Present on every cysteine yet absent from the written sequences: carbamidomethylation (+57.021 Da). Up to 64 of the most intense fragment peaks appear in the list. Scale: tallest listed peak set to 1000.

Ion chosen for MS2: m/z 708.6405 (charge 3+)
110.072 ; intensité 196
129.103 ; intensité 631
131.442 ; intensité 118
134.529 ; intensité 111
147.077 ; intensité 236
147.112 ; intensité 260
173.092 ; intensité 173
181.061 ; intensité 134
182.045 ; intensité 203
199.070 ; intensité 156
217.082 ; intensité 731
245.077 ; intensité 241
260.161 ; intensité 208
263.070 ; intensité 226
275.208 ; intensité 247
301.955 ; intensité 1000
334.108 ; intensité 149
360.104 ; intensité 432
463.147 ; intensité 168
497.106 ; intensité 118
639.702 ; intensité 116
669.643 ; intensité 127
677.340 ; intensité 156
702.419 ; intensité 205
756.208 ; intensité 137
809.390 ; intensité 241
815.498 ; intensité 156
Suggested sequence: DEDM[Oxidation]AEPDNM[Oxidation]EIDAQIKK
Assignment confidence: 90%
PTMs: oxidation on M4 and oxidation on M10
Calculated monoisotopic mass: 2122.9035 Da
Precursor error: -1.8 ppm
Bonds covered: 7 of 17
Precursor neutral mass: 2122.900 Da
Residues whose order the peaks leave open: D1-E2, A5-E11, D13-I16
Assigned peaks: 147.11 -> y1; 275.21 -> y2; 702.42 -> y6; 815.50 -> y7; 809.39 -> y14++; 245.08 -> b2; 360.10 -> b3; 129.10 -> y1-H2O; 217.08 -> a2; 334.11 -> DM[Oxidation]A internal; 463.15 -> EDM[Oxidation]A internal

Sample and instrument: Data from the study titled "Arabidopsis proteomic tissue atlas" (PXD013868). Sample organism: Arabidopsis thaliana. Conditions of this sample: strain: Columbia-0; genotype: wild type. The digestion used trypsin. MS2 spectra: HCD, acquired on Q Exactive HF.